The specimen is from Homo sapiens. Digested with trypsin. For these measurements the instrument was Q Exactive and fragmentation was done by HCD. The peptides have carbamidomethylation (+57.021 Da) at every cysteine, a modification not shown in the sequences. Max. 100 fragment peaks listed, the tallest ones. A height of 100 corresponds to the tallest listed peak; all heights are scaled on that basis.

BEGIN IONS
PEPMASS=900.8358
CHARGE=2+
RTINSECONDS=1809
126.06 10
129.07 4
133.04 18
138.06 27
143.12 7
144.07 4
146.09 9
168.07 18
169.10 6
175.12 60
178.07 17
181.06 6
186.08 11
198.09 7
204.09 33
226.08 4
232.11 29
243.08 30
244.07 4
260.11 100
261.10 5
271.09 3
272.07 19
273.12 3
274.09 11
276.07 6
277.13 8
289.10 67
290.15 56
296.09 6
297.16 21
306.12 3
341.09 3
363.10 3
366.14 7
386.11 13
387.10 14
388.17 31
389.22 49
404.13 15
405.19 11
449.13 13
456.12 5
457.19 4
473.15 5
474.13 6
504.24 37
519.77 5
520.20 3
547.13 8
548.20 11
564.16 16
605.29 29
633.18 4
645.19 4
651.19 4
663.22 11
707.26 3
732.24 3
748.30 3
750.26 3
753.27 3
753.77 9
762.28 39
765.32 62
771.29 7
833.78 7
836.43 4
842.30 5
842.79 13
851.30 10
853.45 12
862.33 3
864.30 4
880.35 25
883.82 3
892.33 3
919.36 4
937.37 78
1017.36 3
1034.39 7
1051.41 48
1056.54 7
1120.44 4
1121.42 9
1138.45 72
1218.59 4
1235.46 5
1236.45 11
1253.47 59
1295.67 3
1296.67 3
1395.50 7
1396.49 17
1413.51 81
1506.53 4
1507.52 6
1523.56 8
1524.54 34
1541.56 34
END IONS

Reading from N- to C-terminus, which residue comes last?
Arginine [R].

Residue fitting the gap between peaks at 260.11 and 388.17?
Gap 128.06: glutamine (Q), residue mass 128.06.

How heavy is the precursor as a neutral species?
1799.657 Da, found by subtracting 1.00728 from the m/z and multiplying the difference by 2.

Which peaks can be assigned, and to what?
175.12,y_1 +R
290.15,y_2 +D
389.22,y_3 +V
504.24,y_4 +D
605.29,y_5 +T
765.32,y_6 +C
880.35,y_7 +D
937.37,y_8 +G
1051.41,y_9 +N
1138.45,y_10 +S
1253.47,y_11 +D
1413.51,y_12 +C
707.26,y_12^2
1541.56,y_13 +Q
771.29,y_13^2
851.30,y_14^2 +C
260.11,b_2 +VC
388.17,b_3 +Q
548.20,b_4 +C
663.22,b_5 +D
750.26,b_6 +S
864.30,b_7 +N
273.12,y_2-NH3
748.30,y_6-NH3
862.33,y_7-H2O
919.36,y_8-H2O
1034.39,y_9-NH3
1120.44,y_10-H2O
1121.42,y_10-NH3
1235.46,y_11-H2O
1236.45,y_11-NH3
1395.50,y_12-H2O
1396.49,y_12-NH3
1523.56,y_13-H2O
1524.54,y_13-NH3
762.28,y_13-H2O^2
842.30,y_14-H2O^2
842.79,y_14-NH3^2
732.24,b_6-H2O
232.11,a_2
520.20,a_4
892.33,precursor-NH3^2
261.10,CQ-CO internal
276.07,CD internal
289.10,CQ internal
363.10,CDS internal
404.13,QCD internal
449.13,CQC internal
564.16,CQCD internal
133.04,C(cam) immonium

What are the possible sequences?
* VCQCDSNGDCTDVDR (secure, 99%)

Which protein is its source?
Cadherin-2 (CDH2, P19022), residues 700 to 714.